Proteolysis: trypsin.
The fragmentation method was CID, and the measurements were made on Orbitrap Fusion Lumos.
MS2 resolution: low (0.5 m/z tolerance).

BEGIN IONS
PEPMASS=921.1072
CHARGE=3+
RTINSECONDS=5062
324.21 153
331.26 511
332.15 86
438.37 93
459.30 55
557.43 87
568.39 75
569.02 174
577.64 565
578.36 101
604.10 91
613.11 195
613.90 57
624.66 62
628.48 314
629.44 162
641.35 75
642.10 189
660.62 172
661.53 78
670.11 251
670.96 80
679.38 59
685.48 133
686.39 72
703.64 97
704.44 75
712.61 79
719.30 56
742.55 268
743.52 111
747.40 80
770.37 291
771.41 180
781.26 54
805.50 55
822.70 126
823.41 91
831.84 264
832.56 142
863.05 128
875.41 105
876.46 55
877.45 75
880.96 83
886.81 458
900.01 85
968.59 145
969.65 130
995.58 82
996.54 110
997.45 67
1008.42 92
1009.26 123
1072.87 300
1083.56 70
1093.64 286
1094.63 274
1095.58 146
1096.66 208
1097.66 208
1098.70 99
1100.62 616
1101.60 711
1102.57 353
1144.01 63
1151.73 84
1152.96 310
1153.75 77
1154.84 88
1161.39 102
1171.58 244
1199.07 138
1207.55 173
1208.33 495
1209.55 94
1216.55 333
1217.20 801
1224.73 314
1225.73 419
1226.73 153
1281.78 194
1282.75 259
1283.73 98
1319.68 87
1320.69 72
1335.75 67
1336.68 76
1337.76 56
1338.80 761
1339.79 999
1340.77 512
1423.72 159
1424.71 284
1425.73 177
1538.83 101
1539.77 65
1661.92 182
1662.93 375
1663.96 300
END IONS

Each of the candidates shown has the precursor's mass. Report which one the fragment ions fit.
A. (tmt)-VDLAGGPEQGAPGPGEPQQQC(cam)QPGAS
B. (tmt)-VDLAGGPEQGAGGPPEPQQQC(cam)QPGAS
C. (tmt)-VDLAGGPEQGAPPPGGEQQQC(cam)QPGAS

(tmt)-VDLAGGPEQGAGGPPEPQQQC(cam)QPGAS, option B. Ion types: b and y; matched: 14 for A, 17 for B and 12 for C.

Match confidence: confident, 99%
Ions assigned:
331.26,y4
459.30,y5
747.40,y7
875.41,y8
1100.62,y10
1423.72,y13
557.43,b3
628.48,b4
685.48,b5
742.55,b6
968.59,b8
1096.66,b9
577.64,b10^2
1224.73,b11
613.11,b11^2
1281.78,b12
1338.80,b13
670.11,b13^2
1661.92,b16
831.84,b16^2
1008.42,b19^2
1216.55,b22^2
1083.56,y10-NH3
822.70,b16-H2O^2
1319.68,b25-H2O^2
629.44,b4 isotope
686.39,b5 isotope
743.52,b6 isotope
876.46,y8 isotope